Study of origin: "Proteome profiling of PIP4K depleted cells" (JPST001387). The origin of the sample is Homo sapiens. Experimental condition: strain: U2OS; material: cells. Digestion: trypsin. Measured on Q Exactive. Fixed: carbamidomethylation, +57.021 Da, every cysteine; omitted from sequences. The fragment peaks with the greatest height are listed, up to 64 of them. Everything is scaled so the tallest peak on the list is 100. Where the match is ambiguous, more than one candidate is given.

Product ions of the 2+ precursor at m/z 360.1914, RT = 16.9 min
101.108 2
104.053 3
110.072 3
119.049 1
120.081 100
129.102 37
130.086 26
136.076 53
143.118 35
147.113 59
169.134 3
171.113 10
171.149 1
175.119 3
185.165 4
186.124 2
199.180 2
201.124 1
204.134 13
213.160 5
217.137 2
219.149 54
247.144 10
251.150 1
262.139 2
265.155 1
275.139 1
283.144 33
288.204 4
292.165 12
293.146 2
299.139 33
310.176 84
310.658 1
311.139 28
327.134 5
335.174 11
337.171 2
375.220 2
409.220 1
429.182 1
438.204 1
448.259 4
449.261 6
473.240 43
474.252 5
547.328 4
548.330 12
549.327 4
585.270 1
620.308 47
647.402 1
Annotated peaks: 101.108 K immonium, 104.053 M immonium, 129.102 a2, 130.086 y1-NH3, 147.113 y1, 310.658 y6(2+), 335.174 y3, 620.308 y6
Best hit: VGIDGMK [70%]
Measured neutral mass: 718.368 Da